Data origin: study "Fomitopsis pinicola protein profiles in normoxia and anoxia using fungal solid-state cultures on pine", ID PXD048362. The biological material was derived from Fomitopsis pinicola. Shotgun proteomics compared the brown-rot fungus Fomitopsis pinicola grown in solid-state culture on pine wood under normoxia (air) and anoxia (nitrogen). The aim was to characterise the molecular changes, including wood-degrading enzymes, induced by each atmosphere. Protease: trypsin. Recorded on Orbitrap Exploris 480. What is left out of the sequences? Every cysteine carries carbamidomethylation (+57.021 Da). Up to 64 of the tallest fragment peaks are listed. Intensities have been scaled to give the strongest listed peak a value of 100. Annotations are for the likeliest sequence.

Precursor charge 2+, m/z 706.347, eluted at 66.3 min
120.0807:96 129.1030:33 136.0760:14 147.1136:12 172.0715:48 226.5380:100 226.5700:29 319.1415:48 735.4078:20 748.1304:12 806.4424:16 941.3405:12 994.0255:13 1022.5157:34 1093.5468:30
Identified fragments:
- immonium F, 120.0807
- y1-H2O, 129.1030
- y1, 147.1136
- b2, 172.0715
- b3, 319.1415
- y6, 735.4078
- y7, 806.4424
- y9, 1022.5157
- y10, 1093.5468
Match: NGFASEAFQLAEK
Posterior probability: 99%
PTMs: none
Explained intensity: 65%
Backbone bonds with an ion: 6 of 12
Protein: Nucleoporin Nup133/Nup155-like C-terminal domain-containing protein (FOMPIDRAFT_1061291, S8E019)
Order not fixed by the main ion series: N1-G2, S5-E6, F8-E12